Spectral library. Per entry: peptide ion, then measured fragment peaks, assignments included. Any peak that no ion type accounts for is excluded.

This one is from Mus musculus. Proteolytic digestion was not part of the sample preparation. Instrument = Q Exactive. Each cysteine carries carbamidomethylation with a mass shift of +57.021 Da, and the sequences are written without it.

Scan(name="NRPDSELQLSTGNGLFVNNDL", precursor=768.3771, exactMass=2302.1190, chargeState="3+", Mz=[101.071, 102.055, 120.081, 132.102, 201.123, 214.118, 229.093, 230.077, 242.149, 247.126, 254.125, 271.151, 341.148, 344.117, 443.184, 458.188, 475.215, 483.229, 574.285, 641.302, 670.304, 699.303, 704.328, 784.391, 812.387, 912.450, 940.446, 1025.539, 1036.510, 1053.528, 1122.554, 1140.559, 1223.591, 1451.682, 1564.755, 1582.777], abundance=[134, 87, 370, 120, 112, 61, 167, 104, 113, 96, 61, 130, 63, 133, 63, 72, 83, 118, 55, 57, 54, 662, 52, 132, 576, 70, 999, 107, 59, 509, 130, 86, 51, 115, 71, 90], ion=["imm Q", "imm E", "imm F", "y1", "internal-LS", "internal-VN", "internal-NN", "internal-ND", "internal-LQ", "y2", "b2-NH3", "b2", "b6-H2O++", "internal-NND", "internal-VNND", "y4-NH3", "y4", "b4", "y5", "b12-NH3++", "internal-PDSELQ", "b6", "y6-NH3", "a7", "b7", "a8", "b8", "a9", "b9-NH3", "b9", "b10-H2O", "b10", "b11-H2O", "b14-H2O", "b15-H2O", "b15"])
Conf.: near certain

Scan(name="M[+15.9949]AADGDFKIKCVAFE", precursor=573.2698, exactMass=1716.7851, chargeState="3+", Mz=[102.055, 120.081, 130.050, 133.043, 148.060, 191.084, 219.079, 226.118, 290.116, 295.128, 331.141, 513.192, 753.355, 866.436, 994.548, 1141.599, 1359.667, 1499.706], abundance=[203, 999, 185, 56, 421, 310, 245, 116, 88, 423, 59, 115, 64, 64, 116, 120, 124, 118], ion=["imm E", "imm F", "y1-H2O", "imm C(cam)", "y1", "a2", "b2", "b3-CH4SO", "b3", "y2", "internal-CVA", "b6-CH4SO", "y6", "y7", "y8", "y9", "b13-CH4SO", "y13"])
Conf.: near certain

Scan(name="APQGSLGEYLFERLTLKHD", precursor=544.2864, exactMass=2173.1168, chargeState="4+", Mz=[101.071, 102.055, 110.071, 120.081, 136.076, 141.102, 159.076, 169.097, 173.128, 187.071, 201.123, 226.118, 253.093, 271.103, 283.140, 399.198, 423.197, 441.209, 536.281, 554.296, 593.305, 611.311, 740.354, 903.414, 1011.546, 1140.606, 1158.624, 1253.707, 1271.710, 1434.772, 1545.798, 1563.813, 1620.832], abundance=[85, 200, 413, 358, 886, 72, 50, 51, 62, 115, 70, 131, 91, 587, 95, 47, 51, 109, 54, 54, 46, 84, 220, 71, 158, 84, 999, 74, 692, 444, 52, 78, 148], ion=["imm Q", "imm E", "imm H", "imm F", "imm Y", "a2", "internal-GE-CO", "b2", "internal-SL-CO", "internal-GE", "internal-SL", "internal-PQ", "y2-H2O", "y2", "internal-PQG", "y3", "b5-H2O", "b5", "b6-H2O", "b6", "b7-H2O", "b7", "b8", "b9", "y8", "y9-H2O", "y9", "y10-H2O", "y10", "y11", "y12-H2O", "y12", "y13"])
Conf.: near certain